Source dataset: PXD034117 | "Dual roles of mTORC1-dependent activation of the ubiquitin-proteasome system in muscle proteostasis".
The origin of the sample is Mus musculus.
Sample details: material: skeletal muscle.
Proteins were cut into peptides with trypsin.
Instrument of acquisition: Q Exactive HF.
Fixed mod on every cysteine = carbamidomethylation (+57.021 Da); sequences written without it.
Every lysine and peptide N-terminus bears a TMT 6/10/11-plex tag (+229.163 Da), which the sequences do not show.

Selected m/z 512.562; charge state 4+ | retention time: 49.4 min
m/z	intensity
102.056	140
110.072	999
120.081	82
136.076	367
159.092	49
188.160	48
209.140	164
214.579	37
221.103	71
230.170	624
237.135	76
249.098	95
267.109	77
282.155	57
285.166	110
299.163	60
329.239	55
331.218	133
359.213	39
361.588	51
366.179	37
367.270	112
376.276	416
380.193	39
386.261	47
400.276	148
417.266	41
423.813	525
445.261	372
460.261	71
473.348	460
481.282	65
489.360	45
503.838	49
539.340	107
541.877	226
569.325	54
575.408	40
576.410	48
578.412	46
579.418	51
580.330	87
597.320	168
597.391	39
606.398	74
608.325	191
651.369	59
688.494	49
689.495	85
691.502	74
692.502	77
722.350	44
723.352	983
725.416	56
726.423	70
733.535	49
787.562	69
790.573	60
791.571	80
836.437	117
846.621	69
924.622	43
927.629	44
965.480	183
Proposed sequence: TNYDIEHVIKK
Assignment confidence: very strong
Other candidates: none
Formula: C85[13C]12H158N19[15N]3O25
Calculated mass: 2046.2082 Da
Bond coverage: 10 of 10
Source protein: Annexin A6 (Anxa6, P14824)
Organism: Mus musculus
Peak identities:
- 376.276: y1
- 733.535: y2
- 367.270: y2^2
- 846.621: y3
- 423.813: y3^2
- 473.348: y4^2
- 541.877: y5^2
- 361.588: y5^3
- 606.398: y6^2
- 331.218: b1
- 445.261: b2
- 608.325: b3
- 723.352: b4
- 836.437: b5
- 965.480: b6
- 597.391: y6-H2O^2
- 417.266: a2
- 580.330: a3
- 209.140: HV-CO internal
- 237.135: HV internal
- 249.098: EH-H2O internal
- 267.109: EH internal
- 366.179: EHV internal
- 380.193: IEH internal
- 102.056: immonium E
- 110.072: immonium H
- 136.076: immonium Y
- 230.170: intact tag